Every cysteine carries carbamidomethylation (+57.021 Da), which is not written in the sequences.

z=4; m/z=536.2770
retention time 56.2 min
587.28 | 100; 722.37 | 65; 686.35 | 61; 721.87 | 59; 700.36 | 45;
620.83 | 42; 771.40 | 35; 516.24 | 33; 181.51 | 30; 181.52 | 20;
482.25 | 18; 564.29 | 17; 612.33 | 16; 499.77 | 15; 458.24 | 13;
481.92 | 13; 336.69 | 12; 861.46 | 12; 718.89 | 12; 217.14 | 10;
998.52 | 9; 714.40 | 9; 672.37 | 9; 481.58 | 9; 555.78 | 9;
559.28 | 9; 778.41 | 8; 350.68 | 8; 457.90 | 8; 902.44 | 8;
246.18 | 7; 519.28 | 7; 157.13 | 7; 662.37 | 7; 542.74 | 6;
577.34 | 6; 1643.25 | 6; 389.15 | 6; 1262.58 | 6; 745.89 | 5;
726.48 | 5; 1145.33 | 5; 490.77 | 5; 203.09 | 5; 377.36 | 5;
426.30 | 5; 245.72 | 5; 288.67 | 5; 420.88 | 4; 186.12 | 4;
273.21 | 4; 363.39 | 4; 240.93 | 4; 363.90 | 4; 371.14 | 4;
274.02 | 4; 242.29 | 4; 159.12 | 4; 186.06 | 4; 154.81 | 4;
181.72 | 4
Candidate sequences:
#1 TREEALAMIEHFHSMLVK, confident
Modified residues: none | Molecular formula: C94H152N26O27S2 | Explained intensity: 71% | Bonds covered: 11 of 17 | Protein match: Peptidyl-prolyl cis-trans isomerase (CHLRE_16g671900v5, A8J3E3) | Protein positions: 173-190 | Protein's organism: Chlamydomonas reinhardtii | Measured neutral mass: 2141.079 Da | Residues the ladder does not order: T1-E4, S14-L16, V17-K18
Assignments: 203.09 = int AM; 246.18 = y_2; 350.68 = b_6(2+); 457.90 = y_11(3+); 481.58 = y_12(3+); 481.92 = y_12(3+) isotope; 482.25 = y_12(3+) 2nd isotope; 499.77 = y_8(2+); 516.24 = b_4; 519.28 = y_13(3+); 559.28 = a_5; 564.29 = y_9(2+); 577.34 = y_5; 587.28 = b_5; 620.83 = y_10(2+); 672.37 = a_6; 686.35 = y_11(2+); 700.36 = b_6; 714.40 = y_6; 721.87 = y_12(2+); 722.37 = y_12(2+) isotope; 771.40 = b_7; 778.41 = y_13(2+); 861.46 = y_7; 902.44 = b_8; 998.52 = y_8

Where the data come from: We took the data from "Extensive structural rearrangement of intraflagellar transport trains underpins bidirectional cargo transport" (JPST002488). The sample was obtained from Chlamydomonas reinhardtii. Sample conditions: strain: CC-4422 (dhc1b-3, mt+); genotype: dhc1b-3 temperature-sensitive dynein-2 heavy chain mutant; material: cilia; treatment: 34 °C for 10 hours, in situ DSSO cross-linking; medium: Tris-acetate-phosphate (TAP); extract: DSSO cross-linked peptides, size exclusion chromatography fraction; fraction: SEC C4. Digestion of the proteins employed trypsin. For these measurements the instrument was Orbitrap Eclipse.